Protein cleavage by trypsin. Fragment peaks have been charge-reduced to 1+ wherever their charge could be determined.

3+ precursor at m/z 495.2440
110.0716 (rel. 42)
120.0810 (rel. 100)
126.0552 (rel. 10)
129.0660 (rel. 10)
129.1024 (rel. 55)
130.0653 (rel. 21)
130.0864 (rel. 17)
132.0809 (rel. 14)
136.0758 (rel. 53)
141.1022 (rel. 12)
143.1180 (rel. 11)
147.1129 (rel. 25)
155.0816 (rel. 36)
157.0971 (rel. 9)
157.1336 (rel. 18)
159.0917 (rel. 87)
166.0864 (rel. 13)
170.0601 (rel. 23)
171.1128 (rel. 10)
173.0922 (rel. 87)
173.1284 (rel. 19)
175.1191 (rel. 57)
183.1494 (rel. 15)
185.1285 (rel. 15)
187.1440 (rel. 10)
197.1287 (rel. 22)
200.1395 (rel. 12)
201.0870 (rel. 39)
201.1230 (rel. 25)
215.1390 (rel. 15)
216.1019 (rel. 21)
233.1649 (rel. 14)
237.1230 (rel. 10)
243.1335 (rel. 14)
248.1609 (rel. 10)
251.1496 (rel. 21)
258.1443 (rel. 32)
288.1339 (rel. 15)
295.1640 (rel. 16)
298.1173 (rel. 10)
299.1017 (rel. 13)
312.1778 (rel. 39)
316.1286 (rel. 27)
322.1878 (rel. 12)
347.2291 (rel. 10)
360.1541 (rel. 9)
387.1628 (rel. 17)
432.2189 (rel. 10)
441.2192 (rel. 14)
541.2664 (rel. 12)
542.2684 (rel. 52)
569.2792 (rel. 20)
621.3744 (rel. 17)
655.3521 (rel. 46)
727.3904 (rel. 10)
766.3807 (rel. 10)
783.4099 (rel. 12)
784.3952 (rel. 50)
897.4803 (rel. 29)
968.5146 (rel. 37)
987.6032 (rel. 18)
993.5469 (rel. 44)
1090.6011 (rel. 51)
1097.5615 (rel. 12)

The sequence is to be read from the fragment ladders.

A neutral mass of 1482.710 Da follows from the precursor at m/z 495.2440 with charge 3+.

y series | from C-terminus | start H2O + H+ (19.018):
y1 175.1191: +156.1013 = R
y2 312.1778: +137.0587 = H
y3 441.2192: +129.0414 = E
y4 542.2684: +101.0492 = T
y5 655.3521: +113.0837 = L/I
y6 784.3952: +129.0431 = E
y7 897.4803: +113.0851 = L/I
y8 968.5146: +71.0343 = A
y9 1097.5615: +129.0469 = E
From the final y ion to the full peptide (MH+): 386.16 = an unresolved gap

Series: b; read from: N-terminus; start: a proton (1.007):
b2 201.0870: +200.0797 = perhaps A + E (order unknown)
b3 387.1628: +186.0758 = W

These singly charged ions give only part of the sequence: (200.0797 Da)WEALELTEHR. I and L are not distinguished.

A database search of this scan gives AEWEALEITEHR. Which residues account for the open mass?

200.0797: AE, 200.080 by calculation
Whole peptide: calculated 1482.710 Da, measured 1482.710.

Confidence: very high
Peak labels: Imm-H (110.0716), Imm-W (159.0917), a2 (173.0922), y1 (175.1191), b2 (201.0870), y2 (312.1778), b3 (387.1628), y3 (441.2192), y4 (542.2684), y5 (655.3521), y6-H2O (766.3807), y6 (784.3952), y7 (897.4803), y8 (968.5146), y9 (1097.5615)